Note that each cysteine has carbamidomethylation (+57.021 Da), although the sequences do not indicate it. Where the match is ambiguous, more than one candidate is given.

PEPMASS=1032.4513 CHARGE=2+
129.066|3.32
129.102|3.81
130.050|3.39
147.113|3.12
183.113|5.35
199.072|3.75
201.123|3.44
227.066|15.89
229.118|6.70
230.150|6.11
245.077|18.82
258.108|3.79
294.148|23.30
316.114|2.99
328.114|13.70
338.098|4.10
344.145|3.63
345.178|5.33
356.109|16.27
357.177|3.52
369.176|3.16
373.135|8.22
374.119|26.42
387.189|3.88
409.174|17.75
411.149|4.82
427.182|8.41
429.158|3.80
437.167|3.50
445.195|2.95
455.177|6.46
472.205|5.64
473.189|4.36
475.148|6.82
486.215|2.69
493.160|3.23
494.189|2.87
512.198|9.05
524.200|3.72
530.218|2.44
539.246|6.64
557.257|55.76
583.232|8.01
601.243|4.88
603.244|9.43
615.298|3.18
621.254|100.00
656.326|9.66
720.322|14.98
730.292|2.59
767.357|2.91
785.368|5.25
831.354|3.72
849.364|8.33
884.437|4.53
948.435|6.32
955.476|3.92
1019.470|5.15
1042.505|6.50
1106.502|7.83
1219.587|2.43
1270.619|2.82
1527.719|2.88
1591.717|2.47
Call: EDEVGAEDLSAVEVPDDM(ox)K (confidence 0.99)
Mods: oxidation on M18 | Formula: C84H134N20O38S | Mass error: -0.4 ppm | Explained intensity: 90% | Bonds covered: 16 of 18 | From protein: Protein HGH1 homolog (LOC118280976, A0A9R0DJQ3) | Location: 328-346
What each peak is:
- y1, 147.113
- y2, 294.148
- y3, 409.174
- y4, 524.200
- y5, 621.254
- y6, 720.322
- y7, 849.364
- y8, 948.435
- y9, 1019.470
- y10, 1106.502
- y11, 1219.587
- y15, 1591.717
- b2, 245.077
- b3, 374.119
- b4, 473.189
- b6, 601.243
- b7, 730.292
- y1-H2O, 129.102
- y2-CH4SO, 230.150
- y3-CH4SO, 345.178
- y5-CH4SO, 557.257
- y5-H2O, 603.244
- y6-CH4SO, 656.326
- y7-CH4SO, 785.368
- y7-H2O, 831.354
- y8-CH4SO, 884.437
- y9-CH4SO, 955.476
- y10-CH4SO, 1042.505
- y12-CH4SO, 1270.619
- y15-CH4SO, 1527.719
- b2-H2O, 227.066
- b3-H2O, 356.109
- b4-H2O, 455.177
- b5-H2O, 512.198
- b6-H2O, 583.232
- a4, 445.195
- int(GA), 129.066
- int(LS-H2O), 183.113
- int(LS), 201.123
- int(EV), 229.118
- int(GAE), 258.108
- int(AED), 316.114
- int(PDD), 328.114
- int(DEV), 344.145
- int(EVGA), 357.177
- int(GAED), 373.135
- int(DLSA), 387.189
- int(VPDD), 427.182
- int(PDDM(ox)), 475.148

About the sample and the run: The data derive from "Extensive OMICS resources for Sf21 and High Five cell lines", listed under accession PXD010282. Species in the dataset: Spodoptera frugiperda and Trichoplusia ni. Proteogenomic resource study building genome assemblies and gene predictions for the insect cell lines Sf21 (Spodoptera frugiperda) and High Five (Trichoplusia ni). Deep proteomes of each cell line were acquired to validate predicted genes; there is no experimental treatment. Conditions of this sample: strain: Sf21; material: cells; extract: tryptic peptides, high pH reversed-phase prefractionated; method: MaxQuant Andromeda peak list, HCD FTMS. Digestion of the proteins employed trypsin. Peaks come from MaxQuant's processed lists, in which most multiply charged fragments are given as 1+.